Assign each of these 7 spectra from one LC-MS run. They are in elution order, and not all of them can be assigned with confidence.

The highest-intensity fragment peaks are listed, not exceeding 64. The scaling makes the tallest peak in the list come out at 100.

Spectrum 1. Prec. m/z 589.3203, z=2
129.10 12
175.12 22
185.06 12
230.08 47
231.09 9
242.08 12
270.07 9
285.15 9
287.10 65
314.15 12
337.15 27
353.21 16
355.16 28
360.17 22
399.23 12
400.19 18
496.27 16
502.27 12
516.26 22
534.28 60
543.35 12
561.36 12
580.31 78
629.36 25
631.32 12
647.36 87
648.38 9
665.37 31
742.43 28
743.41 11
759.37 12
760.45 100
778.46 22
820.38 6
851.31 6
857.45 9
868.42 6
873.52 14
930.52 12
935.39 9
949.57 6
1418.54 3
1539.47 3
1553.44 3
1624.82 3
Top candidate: none found

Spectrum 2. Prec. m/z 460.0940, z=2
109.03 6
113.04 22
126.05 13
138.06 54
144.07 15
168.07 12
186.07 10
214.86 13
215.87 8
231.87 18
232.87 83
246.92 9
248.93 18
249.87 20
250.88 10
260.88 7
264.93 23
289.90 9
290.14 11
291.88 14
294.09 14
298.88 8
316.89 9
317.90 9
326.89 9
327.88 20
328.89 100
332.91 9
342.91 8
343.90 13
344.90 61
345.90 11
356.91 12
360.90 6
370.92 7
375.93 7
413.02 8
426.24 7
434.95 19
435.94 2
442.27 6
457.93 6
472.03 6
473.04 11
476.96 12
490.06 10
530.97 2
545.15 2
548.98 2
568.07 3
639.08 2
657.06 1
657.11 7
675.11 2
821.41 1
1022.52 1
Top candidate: no peptide assigned

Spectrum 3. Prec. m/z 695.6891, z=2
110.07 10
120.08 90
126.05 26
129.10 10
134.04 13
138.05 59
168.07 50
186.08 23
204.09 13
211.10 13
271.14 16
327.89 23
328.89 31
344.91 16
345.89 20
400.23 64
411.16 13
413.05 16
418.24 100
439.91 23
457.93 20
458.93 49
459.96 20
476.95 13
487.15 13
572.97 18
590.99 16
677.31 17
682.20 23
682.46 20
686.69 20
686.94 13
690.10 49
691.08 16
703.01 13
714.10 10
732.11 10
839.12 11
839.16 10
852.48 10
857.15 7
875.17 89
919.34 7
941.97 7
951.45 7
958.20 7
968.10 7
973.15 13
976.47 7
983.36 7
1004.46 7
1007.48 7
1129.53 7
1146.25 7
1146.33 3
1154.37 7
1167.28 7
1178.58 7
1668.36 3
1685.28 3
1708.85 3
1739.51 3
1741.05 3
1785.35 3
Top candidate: no confident match

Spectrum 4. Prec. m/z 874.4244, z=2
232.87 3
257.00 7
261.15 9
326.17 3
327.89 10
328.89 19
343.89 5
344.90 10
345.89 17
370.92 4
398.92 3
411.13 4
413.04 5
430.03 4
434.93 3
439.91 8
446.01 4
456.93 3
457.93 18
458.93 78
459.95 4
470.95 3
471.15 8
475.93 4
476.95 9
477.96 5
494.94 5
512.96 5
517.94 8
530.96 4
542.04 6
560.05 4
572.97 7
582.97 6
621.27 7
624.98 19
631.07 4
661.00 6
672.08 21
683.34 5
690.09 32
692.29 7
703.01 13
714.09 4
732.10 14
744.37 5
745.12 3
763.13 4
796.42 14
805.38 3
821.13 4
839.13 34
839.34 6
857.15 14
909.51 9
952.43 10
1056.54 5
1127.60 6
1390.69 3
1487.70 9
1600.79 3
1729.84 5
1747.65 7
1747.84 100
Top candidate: no confident match

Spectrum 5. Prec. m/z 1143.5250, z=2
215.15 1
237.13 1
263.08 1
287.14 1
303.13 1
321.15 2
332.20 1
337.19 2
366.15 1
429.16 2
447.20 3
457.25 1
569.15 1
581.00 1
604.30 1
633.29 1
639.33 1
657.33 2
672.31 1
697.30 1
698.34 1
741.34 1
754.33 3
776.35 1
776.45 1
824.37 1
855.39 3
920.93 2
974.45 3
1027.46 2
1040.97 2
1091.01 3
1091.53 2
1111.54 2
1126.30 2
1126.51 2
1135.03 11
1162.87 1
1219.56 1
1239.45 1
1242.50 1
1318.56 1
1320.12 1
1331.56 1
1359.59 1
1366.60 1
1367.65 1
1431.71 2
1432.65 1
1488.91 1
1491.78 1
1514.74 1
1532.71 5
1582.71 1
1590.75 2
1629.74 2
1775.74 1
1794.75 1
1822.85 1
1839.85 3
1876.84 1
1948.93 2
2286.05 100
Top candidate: unassigned

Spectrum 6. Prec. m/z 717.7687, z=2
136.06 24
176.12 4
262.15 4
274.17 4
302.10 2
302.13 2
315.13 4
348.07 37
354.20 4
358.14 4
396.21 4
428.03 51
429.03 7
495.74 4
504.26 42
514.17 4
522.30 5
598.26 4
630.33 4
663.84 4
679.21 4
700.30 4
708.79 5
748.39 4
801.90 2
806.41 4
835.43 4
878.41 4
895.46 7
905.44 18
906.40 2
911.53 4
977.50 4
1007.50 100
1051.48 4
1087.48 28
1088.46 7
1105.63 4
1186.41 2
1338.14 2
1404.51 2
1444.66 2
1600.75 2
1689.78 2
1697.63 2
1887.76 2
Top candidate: unidentified

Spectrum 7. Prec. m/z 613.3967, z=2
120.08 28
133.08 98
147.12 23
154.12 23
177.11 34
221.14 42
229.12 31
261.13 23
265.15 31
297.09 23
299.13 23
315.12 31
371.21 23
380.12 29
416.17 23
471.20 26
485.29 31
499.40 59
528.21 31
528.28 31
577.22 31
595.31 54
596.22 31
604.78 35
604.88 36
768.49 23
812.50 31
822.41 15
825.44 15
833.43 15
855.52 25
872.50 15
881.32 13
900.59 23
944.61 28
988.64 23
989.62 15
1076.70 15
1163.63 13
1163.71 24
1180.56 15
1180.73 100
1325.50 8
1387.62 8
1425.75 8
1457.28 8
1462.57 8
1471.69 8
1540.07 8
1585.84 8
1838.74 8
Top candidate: none found

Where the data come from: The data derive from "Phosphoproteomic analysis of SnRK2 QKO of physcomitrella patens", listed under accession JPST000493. Recorded for this sample: organism: Physcomitrella patens. Proteins were cut into peptides with trypsin. Data were collected on TripleTOF 5600.